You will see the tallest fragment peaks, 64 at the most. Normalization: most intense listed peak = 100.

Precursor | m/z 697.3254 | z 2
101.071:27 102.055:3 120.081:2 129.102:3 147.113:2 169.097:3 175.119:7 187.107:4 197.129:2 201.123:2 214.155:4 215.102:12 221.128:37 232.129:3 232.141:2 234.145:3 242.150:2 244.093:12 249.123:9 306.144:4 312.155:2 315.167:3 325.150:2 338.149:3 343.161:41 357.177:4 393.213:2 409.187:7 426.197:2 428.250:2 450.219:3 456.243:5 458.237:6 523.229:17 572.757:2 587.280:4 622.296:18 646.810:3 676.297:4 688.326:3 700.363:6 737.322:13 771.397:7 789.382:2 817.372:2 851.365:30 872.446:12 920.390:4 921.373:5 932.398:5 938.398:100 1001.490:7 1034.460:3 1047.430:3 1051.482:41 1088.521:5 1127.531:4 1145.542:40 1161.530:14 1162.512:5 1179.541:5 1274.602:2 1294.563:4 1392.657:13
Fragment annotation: 1145.542 y11, 221.128 a2, 872.446 y8, 249.123 b2, 1001.490 y9, 771.397 y7, 458.237 y4, 700.363 y6, 1088.521 y10, 306.144 b3, 1127.531 y11-H2O, 676.297 b7-H2O, 587.280 y5, 688.326 p-H2O++, 646.810 y12++, 129.102 y1-H2O, 234.145 y2, 102.055 imm(E), 120.081 imm(F), 147.113 y1, 789.382 b8-H2O, 1274.602 y12-H2O
Possible identities:
1. TFGSETALESHSK (confidence 90%)
Modified residues: none
Bond coverage: 11 of 12
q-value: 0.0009

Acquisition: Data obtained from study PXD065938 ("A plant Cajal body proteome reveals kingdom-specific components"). The sample was prepared from Nicotiana benthamiana. The proteins were cleaved with trypsin. Fragment peaks have been charge-reduced to 1+ wherever their charge could be determined.